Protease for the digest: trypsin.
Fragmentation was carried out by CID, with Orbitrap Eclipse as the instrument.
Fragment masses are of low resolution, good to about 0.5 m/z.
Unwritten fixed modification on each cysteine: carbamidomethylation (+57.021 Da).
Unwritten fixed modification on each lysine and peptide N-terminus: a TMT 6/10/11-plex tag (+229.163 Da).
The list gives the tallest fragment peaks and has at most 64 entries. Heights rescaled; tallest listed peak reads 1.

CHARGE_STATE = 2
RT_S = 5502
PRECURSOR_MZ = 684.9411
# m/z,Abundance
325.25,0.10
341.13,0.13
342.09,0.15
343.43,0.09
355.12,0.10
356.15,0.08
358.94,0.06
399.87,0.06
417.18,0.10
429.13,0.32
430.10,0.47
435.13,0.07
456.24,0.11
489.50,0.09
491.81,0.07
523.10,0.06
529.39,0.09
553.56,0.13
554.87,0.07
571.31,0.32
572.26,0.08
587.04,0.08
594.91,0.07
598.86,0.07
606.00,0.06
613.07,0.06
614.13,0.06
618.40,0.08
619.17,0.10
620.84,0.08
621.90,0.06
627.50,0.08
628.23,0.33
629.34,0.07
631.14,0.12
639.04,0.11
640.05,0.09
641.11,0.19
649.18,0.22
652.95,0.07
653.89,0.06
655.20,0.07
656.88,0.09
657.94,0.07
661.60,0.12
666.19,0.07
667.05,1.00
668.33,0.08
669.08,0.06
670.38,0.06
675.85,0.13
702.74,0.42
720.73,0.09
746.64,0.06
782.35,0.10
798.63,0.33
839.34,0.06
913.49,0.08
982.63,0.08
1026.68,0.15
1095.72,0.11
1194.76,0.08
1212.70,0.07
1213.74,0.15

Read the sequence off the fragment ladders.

Precursor at m/z 684.9411 and 2+, hence neutral mass 1367.868 Da.

Beginning at water plus a proton (19.018), read the y ions from the C-terminus:
y(n) 798.63: +779.61 = an unassigned stretch
y(n) 913.49: +114.86 = D
y(n) 1026.68: +113.19 = L/I
Final y -> MH+: 342.19 = L/I with the terminal +229.16

The b series goes from the N-terminus, and its starting value is a proton (1.007):
b1 343.43: +342.42 = L/I with the terminal +229.16
b2 456.24: +112.81 = L/I
b(n) 982.63: +526.39 = an unassigned stretch
b(n) 1095.72: +113.09 = L/I
b(n) 1194.76: +99.04 = V
Last b -> MH+ - H2O (whole peptide): 156.10 = R

Between the cleavages of b 982.63 and y 798.63, by the precursor mass: 411.38 = an unassigned stretch

Together the steps give LLD[411.38]LVR, with each open stretch written as its mass. I and L are not distinguished.

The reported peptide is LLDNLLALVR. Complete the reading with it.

411.38: NLLA, 411.248 by calculation
The peptide's calculated mass is 1367.870 Da.

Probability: 0.99
Matched peaks: 798.63: y7 | 399.87: y7^2+ | 913.49: y8 +D | 1026.68: y9 +L | 343.43: b1 +L | 456.24: b2 +L | 982.63: b7 | 1095.72: b8 +L | 1194.76: b9 +V | 668.33: b4-NH3 | 553.56: b3-H2O or y5-H2O | 571.31: y5 or b3 | 675.85: precursor-H2O^2+